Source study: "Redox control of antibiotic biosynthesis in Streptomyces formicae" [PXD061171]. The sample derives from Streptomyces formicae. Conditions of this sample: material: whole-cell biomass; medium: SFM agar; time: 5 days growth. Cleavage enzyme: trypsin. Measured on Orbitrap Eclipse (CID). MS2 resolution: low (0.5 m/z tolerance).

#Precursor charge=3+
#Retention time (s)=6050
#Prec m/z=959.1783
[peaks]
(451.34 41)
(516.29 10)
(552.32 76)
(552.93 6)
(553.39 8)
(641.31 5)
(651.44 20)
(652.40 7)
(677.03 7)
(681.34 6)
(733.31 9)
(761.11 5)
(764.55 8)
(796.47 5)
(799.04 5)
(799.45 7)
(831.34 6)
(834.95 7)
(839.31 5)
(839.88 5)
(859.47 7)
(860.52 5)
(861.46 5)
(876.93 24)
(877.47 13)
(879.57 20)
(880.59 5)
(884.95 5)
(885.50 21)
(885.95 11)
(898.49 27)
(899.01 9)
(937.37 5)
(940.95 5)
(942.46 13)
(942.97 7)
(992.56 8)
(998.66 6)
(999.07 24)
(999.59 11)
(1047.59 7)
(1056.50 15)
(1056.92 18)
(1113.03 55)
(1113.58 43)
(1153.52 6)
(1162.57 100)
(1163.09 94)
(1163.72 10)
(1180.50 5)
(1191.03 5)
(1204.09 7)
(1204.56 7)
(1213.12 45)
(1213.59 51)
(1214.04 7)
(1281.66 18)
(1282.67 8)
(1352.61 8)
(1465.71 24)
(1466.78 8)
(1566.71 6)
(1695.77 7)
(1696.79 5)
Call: [TMTpro]-TWTGGC[Carbamidomethyl]TNVALTEGMIDLVTK[TMTpro] (0.99)
Elemental formula: C113[13C]14H209N27[15N]4O39S2; Mass error: +0.5 ppm; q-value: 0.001; Protein's organism: Streptomyces formicae; Precursor neutral mass: 2874.513 Da; Peptide ends: one end was not made by the enzyme
Assignments:
  451.34 y(1)
  552.32 y(2)
  651.44 y(3)
  652.40 y(3) M+1
  677.03 b(10)^2+
  733.31 b(11)^2+
  764.55 y(4)
  861.46 y(5)-H2O
  876.93 b(14)^2+
  879.57 y(5)
  880.59 y(5) M+1
  942.46 b(15)^2+
  992.56 y(6)
  999.07 b(16)^2+
  1047.59 b(17)-H2O^2+
  1056.92 b(17)^2+
  1113.03 b(18)^2+
  1162.57 b(19)^2+
  1204.09 b(20)-H2O^2+
  1213.59 b(20)^2+
  1281.66 b(9)
  1282.67 b(9) M+1
  1352.61 b(10)
  1465.71 b(11)
  1466.78 b(11) M+1
  1566.71 b(12)
  1695.77 b(13)
  1696.79 b(13) M+1